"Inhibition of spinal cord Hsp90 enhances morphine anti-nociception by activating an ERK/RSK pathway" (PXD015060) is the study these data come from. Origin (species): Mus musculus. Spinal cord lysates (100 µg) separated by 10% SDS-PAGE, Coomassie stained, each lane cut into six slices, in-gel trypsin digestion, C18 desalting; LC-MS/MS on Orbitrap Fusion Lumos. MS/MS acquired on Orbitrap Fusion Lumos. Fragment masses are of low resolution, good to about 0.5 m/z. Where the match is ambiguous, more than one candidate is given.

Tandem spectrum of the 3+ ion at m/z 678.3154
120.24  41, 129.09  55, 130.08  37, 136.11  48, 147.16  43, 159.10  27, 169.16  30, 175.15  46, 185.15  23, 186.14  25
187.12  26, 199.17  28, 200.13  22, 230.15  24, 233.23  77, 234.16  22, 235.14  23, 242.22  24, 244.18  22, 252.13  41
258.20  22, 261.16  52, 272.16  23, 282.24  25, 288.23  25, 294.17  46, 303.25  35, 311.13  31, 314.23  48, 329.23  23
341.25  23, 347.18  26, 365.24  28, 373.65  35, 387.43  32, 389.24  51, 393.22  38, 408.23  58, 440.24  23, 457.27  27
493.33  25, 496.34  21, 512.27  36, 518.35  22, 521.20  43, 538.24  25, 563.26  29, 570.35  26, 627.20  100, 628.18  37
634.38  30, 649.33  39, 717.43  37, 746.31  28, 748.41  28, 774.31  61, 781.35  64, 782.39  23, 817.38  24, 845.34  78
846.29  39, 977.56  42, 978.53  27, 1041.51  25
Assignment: HNIM[Oxidation]DFAM[Oxidation]PYFIQVM[Oxidation]K
Conf.: almost certain, 99%
Mods: oxidation on M4, oxidation on M8 and oxidation on M15
Elemental formula: C92H137N21O25S3
Calculated monoisotopic mass: 2031.9257 Da
Precursor error: -0.6 ppm
Matched intensity: 46%
Bond coverage: 13 of 15
Fragment assignments: {"120.24": "immonium F", "129.09": "y1-H2O+", "136.11": "immonium Y", "147.16": "y1+", "235.14": "b2-NH3+", "252.13": "b2+", "261.16": "y4++", "294.17": "y2+", "314.23": "b5++", "347.18": "b3-H2O+", "365.24": "b3+", "393.22": "y3+", "512.27": "b4+", "521.20": "y4+ or y8++", "627.20": "b5+ or b10++", "634.38": "y5+", "746.31": "a6+", "774.31": "b6+", "781.35": "y6+", "782.39": "y6+ isotope", "817.38": "a7+", "845.34": "b7+", "846.29": "b7+ isotope", "1041.51": "y8+"}